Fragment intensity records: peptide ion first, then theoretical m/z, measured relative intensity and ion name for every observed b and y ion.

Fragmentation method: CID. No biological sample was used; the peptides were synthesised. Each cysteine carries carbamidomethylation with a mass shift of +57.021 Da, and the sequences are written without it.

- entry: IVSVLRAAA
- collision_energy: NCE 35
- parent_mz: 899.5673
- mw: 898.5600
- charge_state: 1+
m/z: 300.1918 | I: 60 [b3]
m/z: 388.2303 | I: 50 [y4]
m/z: 399.2602 | I: 90 [b4]
m/z: 501.3144 | I: 50 [y5]
m/z: 512.3442 | I: 60 [b5]
m/z: 600.3828 | I: 80 [y6]
m/z: 668.4454 | I: 1000 [b6]
m/z: 687.4148 | I: 110 [y7]
m/z: 739.4825 | I: 310 [b7]
m/z: 786.4832 | I: 60 [y8]
m/z: 810.5196 | I: 690 [b8]

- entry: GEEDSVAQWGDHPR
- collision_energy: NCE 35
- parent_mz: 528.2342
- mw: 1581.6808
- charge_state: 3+
m/z: 187.0713 | I: 80 [b2]
m/z: 316.1139 | I: 20 [b3]
m/z: 384.1828 | I: 20 [y6++]
m/z: 409.2306 | I: 10 [y3]
m/z: 431.1409 | I: 10 [b4]
m/z: 448.2121 | I: 20 [y7++]
m/z: 483.7307 | I: 170 [y8++]
m/z: 518.1729 | I: 20 [b5]
m/z: 576.7809 | I: 60 [y10++]
m/z: 617.2413 | I: 20 [b6]
m/z: 634.2944 | I: 240 [y11++]
m/z: 698.8157 | I: 1000 [y12++]

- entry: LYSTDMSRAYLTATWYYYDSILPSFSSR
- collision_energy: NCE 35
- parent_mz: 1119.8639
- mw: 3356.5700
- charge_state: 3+
m/z: 349.1830 | I: 20 [y3]
m/z: 496.2514 | I: 10 [y4]
m/z: 583.2834 | I: 10 [y5]
m/z: 680.3362 | I: 1000 [y6]
m/z: 793.4203 | I: 600 [y7]
m/z: 798.3339 | I: 10 [b7]
m/z: 799.3803 | I: 20 [y13++]
m/z: 880.9193 | I: 10 [b15++]
m/z: 892.4199 | I: 30 [y14++]
m/z: 906.5043 | I: 70 [y8]
m/z: 942.9438 | I: 10 [y15++]
m/z: 954.4349 | I: 30 [b8]
m/z: 962.4509 | I: 50 [b16++]
m/z: 993.5364 | I: 70 [y9]
m/z: 1025.4720 | I: 40 [b9]
m/z: 1028.9862 | I: 20 [y17++]
m/z: 1043.9825 | I: 20 [b17++]
m/z: 1085.5282 | I: 40 [y18++]
m/z: 1108.5634 | I: 70 [y10]
m/z: 1167.0599 | I: 10 [y19++]
m/z: 1183.0277 | I: 60 [b19++]
m/z: 1188.5354 | I: 60 [b10]
m/z: 1202.5785 | I: 20 [y20++]
m/z: 1226.5437 | I: 50 [b20++]
m/z: 1271.6266 | I: 70 [y11]
m/z: 1280.6290 | I: 20 [y21++]
m/z: 1283.0858 | I: 30 [b21++]
m/z: 1301.6195 | I: 40 [b11]
m/z: 1324.1450 | I: 20 [y22++]
m/z: 1402.6671 | I: 20 [b12]
m/z: 1434.6899 | I: 60 [y12]
m/z: 1473.7042 | I: 30 [b13]
m/z: 1497.7025 | I: 40 [y25++]
m/z: 1505.2043 | I: 10 [b25++]
m/z: 1541.2186 | I: 10 [y26++]
m/z: 1574.7520 | I: 30 [b14]
m/z: 1597.7533 | I: 30 [y13]
m/z: 1760.8312 | I: 20 [b15]

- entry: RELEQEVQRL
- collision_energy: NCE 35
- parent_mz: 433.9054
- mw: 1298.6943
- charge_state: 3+
m/z: 132.1019 | I: 40 [y1]
m/z: 208.6344 | I: 20 [y3++]
m/z: 258.1686 | I: 210 [y4++]
m/z: 264.6425 | I: 30 [b4++]
m/z: 286.1510 | I: 40 [b2]
m/z: 288.2030 | I: 100 [y2]
m/z: 322.6899 | I: 40 [y5++]
m/z: 328.6718 | I: 290 [b5++]
m/z: 386.7192 | I: 140 [y6++]
m/z: 393.1931 | I: 460 [b6++]
m/z: 399.2350 | I: 130 [b3]
m/z: 416.2616 | I: 1000 [y3]
m/z: 442.7273 | I: 310 [b7++]
m/z: 451.2405 | I: 10 [y7++]
m/z: 506.7565 | I: 100 [b8++]
m/z: 515.3300 | I: 440 [y4]
m/z: 528.2776 | I: 280 [b4]
m/z: 584.8071 | I: 120 [b9++]
m/z: 644.3726 | I: 250 [y5]
m/z: 656.3362 | I: 100 [b5]
m/z: 772.4312 | I: 10 [y6]
m/z: 785.3788 | I: 200 [b6]

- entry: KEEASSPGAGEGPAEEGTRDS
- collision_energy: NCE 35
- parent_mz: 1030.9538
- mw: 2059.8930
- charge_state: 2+
m/z: 377.1779 | I: 20 [y3]
m/z: 387.1874 | I: 20 [b3]
m/z: 458.2245 | I: 30 [b4]
m/z: 478.2256 | I: 20 [y4]
m/z: 509.7254 | I: 20 [y10++]
m/z: 535.2471 | I: 190 [y5]
m/z: 545.2566 | I: 40 [b5]
m/z: 632.2886 | I: 140 [b6]
m/z: 634.7913 | I: 10 [b14++]
m/z: 664.2897 | I: 190 [y6]
m/z: 715.3131 | I: 130 [y15++]
m/z: 729.3414 | I: 20 [b7]
m/z: 758.8292 | I: 20 [y16++]
m/z: 786.3629 | I: 30 [b8]
m/z: 793.3323 | I: 100 [y7]
m/z: 857.4000 | I: 100 [b9]
m/z: 864.3694 | I: 20 [y8]
m/z: 902.3850 | I: 30 [y19++]
m/z: 914.4214 | I: 50 [b10]
m/z: 920.9190 | I: 100 [b19++]
m/z: 961.4221 | I: 210 [y9]
m/z: 966.9063 | I: 60 [y20++]
m/z: 978.4325 | I: 760 [b20++]
m/z: 1018.4436 | I: 310 [y10]
m/z: 1043.4640 | I: 130 [b11]
m/z: 1100.4855 | I: 50 [b12]
m/z: 1147.4862 | I: 80 [y11]
m/z: 1204.5077 | I: 360 [y12]
m/z: 1268.5753 | I: 50 [b14]
m/z: 1275.5448 | I: 90 [y13]
m/z: 1332.5663 | I: 120 [y14]
m/z: 1397.6179 | I: 100 [b15]
m/z: 1429.6190 | I: 1000 [y15]
m/z: 1516.6510 | I: 210 [y16]
m/z: 1526.6605 | I: 110 [b16]
m/z: 1603.6831 | I: 150 [y17]
m/z: 1674.7202 | I: 90 [y18]
m/z: 1803.7627 | I: 40 [y19]
m/z: 1932.8053 | I: 20 [y20]

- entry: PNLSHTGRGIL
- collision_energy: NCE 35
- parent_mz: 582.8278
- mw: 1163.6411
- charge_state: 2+
m/z: 212.1030 | I: 220 [b2]
m/z: 245.1860 | I: 11 [y2]
m/z: 325.1870 | I: 121 [b3]
m/z: 325.6665 | I: 22 [b6++]
m/z: 377.2219 | I: 22 [y7++]
m/z: 412.2191 | I: 88 [b4]
m/z: 420.7379 | I: 33 [y8++]
m/z: 432.2278 | I: 110 [b8++]
m/z: 458.3085 | I: 22 [y4]
m/z: 460.7385 | I: 176 [b9++]
m/z: 477.2800 | I: 198 [y9++]
m/z: 515.3300 | I: 198 [y5]
m/z: 517.2805 | I: 1000 [b10++]
m/z: 534.3015 | I: 121 [y10++]
m/z: 549.2780 | I: 143 [b5]
m/z: 616.3777 | I: 253 [y6]
m/z: 650.3256 | I: 66 [b6]
m/z: 707.3471 | I: 11 [b7]
m/z: 753.4366 | I: 264 [y7]
m/z: 840.4686 | I: 374 [y8]
m/z: 863.4482 | I: 11 [b8]
m/z: 920.4697 | I: 22 [b9]
m/z: 953.5527 | I: 187 [y9]
m/z: 1067.5956 | I: 11 [y10]

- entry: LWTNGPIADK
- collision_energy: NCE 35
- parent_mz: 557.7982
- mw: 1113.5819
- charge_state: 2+
m/z: 262.1397 | I: 50 [y2]
m/z: 272.1605 | I: 130 [y5++]
m/z: 300.1707 | I: 390 [b2]
m/z: 333.1768 | I: 80 [y3]
m/z: 357.6927 | I: 110 [y7++]
m/z: 401.2183 | I: 90 [b3]
m/z: 408.2165 | I: 20 [y8++]
m/z: 446.2609 | I: 60 [y4]
m/z: 501.2562 | I: 150 [y9++]
m/z: 515.2612 | I: 50 [b4]
m/z: 543.3137 | I: 70 [y5]
m/z: 572.2827 | I: 30 [b5]
m/z: 600.3351 | I: 110 [y6]
m/z: 669.3355 | I: 20 [b6]
m/z: 714.3781 | I: 150 [y7]
m/z: 782.4196 | I: 30 [b7]
m/z: 815.4258 | I: 1000 [y8]
m/z: 853.4567 | I: 90 [b8]
m/z: 968.4836 | I: 60 [b9]
m/z: 1001.5051 | I: 30 [y9]

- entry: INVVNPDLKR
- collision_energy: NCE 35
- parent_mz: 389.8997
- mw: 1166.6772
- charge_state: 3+
m/z: 208.6526 | I: 60 [y3++]
m/z: 228.1343 | I: 210 [b2]
m/z: 314.6925 | I: 50 [y5++]
m/z: 327.2027 | I: 70 [b3]
m/z: 371.7140 | I: 260 [y6++]
m/z: 421.2481 | I: 290 [y7++]
m/z: 470.7823 | I: 1000 [y8++]
m/z: 527.8038 | I: 270 [y9++]
m/z: 628.3777 | I: 30 [y5]
m/z: 742.4206 | I: 10 [y6]